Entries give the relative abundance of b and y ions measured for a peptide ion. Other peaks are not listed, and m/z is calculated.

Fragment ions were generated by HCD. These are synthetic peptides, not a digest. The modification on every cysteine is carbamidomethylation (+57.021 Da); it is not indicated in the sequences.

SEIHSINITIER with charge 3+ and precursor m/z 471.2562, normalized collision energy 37
#1 175.119: 52 (y1)
#2 209.126: 2 (y3²⁺)
#3 217.082: 15 (b2)
#4 277.632: 1 (b5²⁺)
#5 304.162: 32 (y2)
#6 417.246: 67 (y3)
#7 467.225: 20 (b4)
#8 518.293: 100 (y4)
#9 541.801: 2 (y9²⁺)
#10 554.257: 22 (b5)
#11 631.377: 14 (y5)
#12 667.341: 9 (b6)
#13 745.420: 10 (y6)
#14 781.384: 27 (b7)
#15 858.504: 3 (y7)
#16 894.468: 2 (b8)
#17 945.536: 6 (y8)

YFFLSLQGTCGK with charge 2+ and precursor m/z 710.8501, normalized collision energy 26
#1 147.113: 1 (y1)
#2 204.134: 6 (y2)
#3 311.139: 79 (b2)
#4 364.165: 11 (y3)
#5 458.207: 57 (b3)
#6 465.213: 6 (y4)
#7 482.250: 2 (y9²⁺)
#8 522.234: 37 (y5)
#9 555.784: 17 (y10²⁺)
#10 571.292: 10 (b4)
#11 629.318: 4 (y11²⁺)
#12 650.293: 28 (y6)
#13 658.324: 5 (b5)
#14 763.377: 30 (y7)
#15 771.408: 3 (b6)
#16 850.409: 100 (y8)
#17 899.466: 3 (b7)
#18 963.493: 52 (y9)
#19 1110.561: 69 (y10)
#20 1257.630: 4 (y11)

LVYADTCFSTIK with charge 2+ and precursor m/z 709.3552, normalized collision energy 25
#1 147.113: 5 (y1)
#2 213.160: 68 (b2)
#3 260.197: 2 (y2)
#4 361.245: 4 (y3)
#5 376.223: 20 (b3)
#6 447.260: 6 (b4)
#7 448.277: 7 (y4)
#8 562.287: 3 (b5)
#9 595.345: 6 (y5)
#10 603.279: 54 (y10²⁺)
#11 652.813: 4 (y11²⁺)
#12 663.335: 2 (b6)
#13 755.376: 10 (y6)
#14 856.423: 18 (y7)
#15 971.450: 51 (y8)
#16 1042.487: 47 (y9)
#17 1205.551: 100 (y10)
#18 1304.619: 3 (y11)

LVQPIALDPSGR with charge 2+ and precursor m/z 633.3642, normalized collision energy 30
#1 175.119: 8 (y1)
#2 213.160: 19 (b2)
#3 341.218: 20 (b3)
#4 414.732: 1 (y8²⁺)
#5 416.225: 51 (y4)
#6 438.271: 1 (b4)
#7 463.259: 11 (y9²⁺)
#8 527.288: 2 (y10²⁺)
#9 531.252: 16 (y5)
#10 644.336: 13 (y6)
#11 715.373: 20 (y7)
#12 828.457: 8 (y8)
#13 925.510: 100 (y9)
#14 1053.569: 8 (y10)

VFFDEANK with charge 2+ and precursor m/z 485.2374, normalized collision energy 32
#1 147.113: 4 (y1)
#2 247.144: 32 (b2)
#3 261.156: 22 (y2)
#4 332.193: 17 (y3)
#5 461.235: 20 (y4)
#6 576.262: 32 (y5)
#7 723.331: 100 (y6)
#8 870.399: 36 (y7)

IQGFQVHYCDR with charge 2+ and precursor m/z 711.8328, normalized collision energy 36
#1 175.119: 40 (y1)
#2 242.150: 33 (b2)
#3 290.146: 6 (y2)
#4 299.171: 27 (b3)
#5 375.653: 16 (y5²⁺)
#6 425.187: 3 (y6²⁺)
#7 446.240: 4 (b4)
#8 450.177: 24 (y3)
#9 562.751: 5 (y8²⁺)
#10 591.261: 7 (y9²⁺)
#11 613.240: 58 (y4)
#12 655.291: 2 (y10²⁺)
#13 750.299: 100 (y5)
#14 849.367: 53 (y6)
#15 977.426: 29 (y7)
#16 1124.494: 12 (y8)
#17 1181.516: 67 (y9)
#18 1309.574: 4 (y10)

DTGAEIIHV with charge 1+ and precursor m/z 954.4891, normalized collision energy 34
#1 217.082: 3 (b2)
#2 255.145: 100 (y2)
#3 274.103: 7 (b3)
#4 345.140: 22 (b4)
#5 368.229: 22 (y3)
#6 474.183: 62 (b5)
#7 481.313: 5 (y4)
#8 587.267: 36 (b6)
#9 610.356: 2 (y5)
#10 700.351: 7 (b7)
#11 738.414: 1 (y7)
#12 837.410: 9 (b8)
#13 839.462: 2 (y8)